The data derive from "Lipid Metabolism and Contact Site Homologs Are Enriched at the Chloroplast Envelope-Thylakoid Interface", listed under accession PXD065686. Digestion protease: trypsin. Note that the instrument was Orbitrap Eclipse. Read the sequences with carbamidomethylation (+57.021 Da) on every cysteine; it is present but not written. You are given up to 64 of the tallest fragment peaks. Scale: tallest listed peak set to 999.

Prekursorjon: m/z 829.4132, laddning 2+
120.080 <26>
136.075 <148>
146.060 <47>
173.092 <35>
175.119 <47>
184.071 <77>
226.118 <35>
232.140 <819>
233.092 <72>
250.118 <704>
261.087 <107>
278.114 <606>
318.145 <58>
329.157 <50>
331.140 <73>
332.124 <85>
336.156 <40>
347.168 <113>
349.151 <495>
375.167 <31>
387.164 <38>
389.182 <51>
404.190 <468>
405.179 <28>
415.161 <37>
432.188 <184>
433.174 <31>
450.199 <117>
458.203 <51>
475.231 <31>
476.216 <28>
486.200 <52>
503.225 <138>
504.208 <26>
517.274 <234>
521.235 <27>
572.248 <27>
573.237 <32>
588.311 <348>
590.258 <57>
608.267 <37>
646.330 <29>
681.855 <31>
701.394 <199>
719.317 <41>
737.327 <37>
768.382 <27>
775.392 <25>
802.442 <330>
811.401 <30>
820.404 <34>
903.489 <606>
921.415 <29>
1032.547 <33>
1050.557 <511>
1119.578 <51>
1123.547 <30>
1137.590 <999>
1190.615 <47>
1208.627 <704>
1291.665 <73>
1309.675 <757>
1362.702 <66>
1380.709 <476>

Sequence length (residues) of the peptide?
Peptide length = 16 residues.

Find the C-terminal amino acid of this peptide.
R = arginine.

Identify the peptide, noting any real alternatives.
1. NYATASFTTLAIGN(+0.98)GR (0.99)

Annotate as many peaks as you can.
1137.590 y11
232.140 y2
1309.675 y13
250.118 a2
1208.627 y12
278.114 b2
903.489 y9
1050.557 y10
349.151 b3
1380.709 y14
404.190 y4
588.311 y6
802.442 y8
517.274 y5
701.394 y7
432.188 b4-H2O
136.075 imm. Y
503.225 b5-H2O
450.199 b4
347.168 y3
261.087 b2-NH3
332.124 b3-NH3
331.140 b3-H2O
1291.665 y13-H2O
1362.702 y14-H2O
318.145 int. YAT-H2O
590.258 b6-H2O
1119.578 y11-H2O
329.157 y3-H2O
1190.615 y12-H2O
175.119 y1
336.156 int. YAT
387.164 y4-NH3
608.267 b6
737.327 b7-H2O
173.092 int. AT
820.404 precursor-H2O^2+
1032.547 y10-H2O
681.855 y14-H2O^2+
433.174 b4-NH3
1123.547 b11-H2O
646.330 y13-H2O^2+
521.235 b5
504.208 b5-NH3
120.080 imm. F

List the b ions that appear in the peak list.
b2, b3, b4, b5 and b6.

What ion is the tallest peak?
m/z 1137.590 = y11; the last 11 residues (SFTTLAIGNGR), charge 1+.

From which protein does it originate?
PsbP C-terminal domain-containing protein (KIW84_066365, A0A9D4WJD8, Pisum sativum), residues 187 to 202.